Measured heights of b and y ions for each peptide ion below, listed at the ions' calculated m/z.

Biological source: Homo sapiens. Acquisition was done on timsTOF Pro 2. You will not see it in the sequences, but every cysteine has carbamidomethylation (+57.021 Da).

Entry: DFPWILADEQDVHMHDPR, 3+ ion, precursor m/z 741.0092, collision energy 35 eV
272.172 100 y2
546.235 22 b4
655.298 28 y5
689.794 46 y11^2
725.312 55 y12^2
781.854 63 y13^2
838.396 35 y14^2
891.425 28 y7
975.428 68 b16^2
1263.553 30 y10
1675.786 9 y14

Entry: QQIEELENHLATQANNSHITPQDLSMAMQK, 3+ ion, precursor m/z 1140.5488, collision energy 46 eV
275.171 81 y2
477.249 100 y4
499.251 43 b4
628.294 68 b5
808.406 52 y7
1007.478 65 y18^2
1136.551 47 b20^2
1305.643 54 b11

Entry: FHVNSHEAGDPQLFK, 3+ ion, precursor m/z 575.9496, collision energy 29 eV
361.672 100 b6^2
426.193 93 b7^2
547.736 56 b10^2
571.285 74 y10^2
632.377 82 y5
721.357 63 y13^2
875.462 14 y8
979.438 23 b9

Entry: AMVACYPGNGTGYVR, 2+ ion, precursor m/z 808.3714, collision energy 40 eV
302.153 63 b3
373.190 95 b4
494.272 61 y4
533.221 44 b5
595.320 46 y5
696.284 55 b6
766.384 74 y7
823.406 41 y8
920.458 100 y9
1083.522 46 y10
1243.552 63 y11
1314.590 18 y12

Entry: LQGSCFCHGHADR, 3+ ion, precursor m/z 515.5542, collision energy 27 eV
361.183 100 y3
498.242 39 y4
555.263 100 y5
580.230 46 y9^2
652.256 82 y11^2
692.322 89 y6
852.353 14 y7
1159.452 20 y9

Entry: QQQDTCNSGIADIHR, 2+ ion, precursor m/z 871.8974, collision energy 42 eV
425.262 62 y3
540.289 64 y4
611.326 60 y5
781.432 57 y7
868.464 100 y8
962.363 90 b8
982.506 41 y9
1142.537 62 y10
1203.506 43 b11
1243.585 40 y11
1358.612 50 y12
1486.670 49 y13

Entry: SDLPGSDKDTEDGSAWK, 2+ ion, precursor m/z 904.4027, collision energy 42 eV
316.150 71 b3
333.192 26 y2
404.229 68 y3
413.203 39 b4
470.225 21 b5
491.261 44 y4
548.283 100 y5
557.257 47 b6
663.310 34 y6
672.284 52 b7
792.352 37 y7
893.400 26 y8
915.405 38 b9
1008.427 63 y9
1136.522 32 y10
1145.496 33 b11
1251.549 18 y11
1260.523 21 b12
1317.544 34 b13
1338.581 9 y12
1395.602 22 y13
1404.576 16 b14
1475.613 11 b15
1492.655 18 y14

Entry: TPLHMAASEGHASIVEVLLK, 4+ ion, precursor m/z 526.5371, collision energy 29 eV
469.724 83 b9^2
472.349 100 y4
601.392 52 y5
645.798 91 b13^2
647.872 65 y12^2
691.388 76 y13^2
700.460 38 y6
900.576 45 y8
971.614 26 y9
1108.672 43 y10

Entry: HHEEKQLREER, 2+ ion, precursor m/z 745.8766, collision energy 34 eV
275.125 100 b2
404.168 93 b3
533.210 49 b4
702.389 40 y5
830.448 63 y6
958.543 43 y7
1087.585 59 y8
1216.628 44 y9

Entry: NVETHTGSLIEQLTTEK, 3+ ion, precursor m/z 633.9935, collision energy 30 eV
343.161 100 b3
377.203 32 y3
478.251 63 y4
537.806 55 y9^2
581.268 59 b5
591.335 47 y5
719.393 55 y6
728.886 51 y13^2
826.369 32 b8
848.436 94 y7
939.453 26 b9
961.520 35 y8
1052.537 42 b10
1181.580 16 b11

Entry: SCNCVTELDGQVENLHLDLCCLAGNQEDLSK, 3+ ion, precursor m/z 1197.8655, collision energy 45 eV
522.144 45 b4
621.212 45 b5
722.260 28 b6
890.421 6 y8
1164.552 48 y20^2
1234.573 87 y11
1314.605 38 y23^2
1371.147 100 y24^2
1492.604 6 b13
1507.688 52 y13

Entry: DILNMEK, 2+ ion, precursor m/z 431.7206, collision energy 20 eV
229.118 15 b2
276.155 22 y2
342.202 15 b3
407.196 16 y3
456.245 11 b4
521.239 35 y4
587.286 14 b5
634.323 100 y5
716.328 10 b6

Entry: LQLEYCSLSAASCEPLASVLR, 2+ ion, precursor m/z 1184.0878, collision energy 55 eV
242.150 14 b2
288.203 19 y2
355.234 19 b3
387.271 34 y3
474.303 69 y4
484.277 52 b4
545.341 56 y5
647.340 51 b5
658.425 18 y6
755.477 100 y7
807.371 46 b6
884.520 24 y8
894.403 31 b7
1007.487 14 b8
1044.551 33 y9
1094.519 26 b9
1131.583 26 y10
1165.556 17 b10
1202.620 74 y11
1236.593 8 b11
1273.657 17 y12
1323.625 8 b12
1360.689 31 y13
1473.773 20 y14
1560.805 8 y15
1612.698 7 b14

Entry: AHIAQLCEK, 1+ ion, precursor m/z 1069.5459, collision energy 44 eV
549.270 28 y4
634.367 62 b6
677.329 41 y5
748.366 24 y6
794.398 100 b7
923.440 44 b8